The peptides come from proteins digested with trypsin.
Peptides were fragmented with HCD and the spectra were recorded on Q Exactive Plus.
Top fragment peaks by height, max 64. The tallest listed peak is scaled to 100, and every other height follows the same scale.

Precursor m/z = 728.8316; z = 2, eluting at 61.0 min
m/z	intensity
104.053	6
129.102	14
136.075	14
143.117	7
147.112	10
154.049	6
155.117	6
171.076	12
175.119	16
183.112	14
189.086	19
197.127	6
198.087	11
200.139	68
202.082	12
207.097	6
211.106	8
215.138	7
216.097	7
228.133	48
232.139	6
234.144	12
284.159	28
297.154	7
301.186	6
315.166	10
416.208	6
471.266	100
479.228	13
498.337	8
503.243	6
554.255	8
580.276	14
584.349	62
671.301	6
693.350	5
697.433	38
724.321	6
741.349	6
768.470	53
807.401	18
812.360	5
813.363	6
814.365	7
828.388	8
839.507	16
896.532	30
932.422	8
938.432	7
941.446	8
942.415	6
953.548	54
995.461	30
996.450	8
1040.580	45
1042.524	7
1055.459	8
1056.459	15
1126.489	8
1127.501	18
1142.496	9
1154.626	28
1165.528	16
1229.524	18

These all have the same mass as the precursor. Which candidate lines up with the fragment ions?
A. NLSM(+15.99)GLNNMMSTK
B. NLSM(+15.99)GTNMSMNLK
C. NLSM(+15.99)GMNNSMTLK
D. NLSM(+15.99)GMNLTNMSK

Option D, NLSM(+15.99)GMNLTNMSK. Matched fragment ions of the b and y series: 7 for A, 7 for B, 9 for C and 12 for D.

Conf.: firm, 99%
Explained peaks:
104.053  imm(M)
129.102  y1-H2O
147.112  y1
200.139  a2
211.106  b2-NH3
228.133  b2
234.144  y2
297.154  b3-H2O
315.166  b3
479.228  y4
580.276  y5
693.350  y6
807.401  y7
938.432  y8
995.461  y9
1142.496  y10
1165.528  y11-CH4SO
1229.524  y11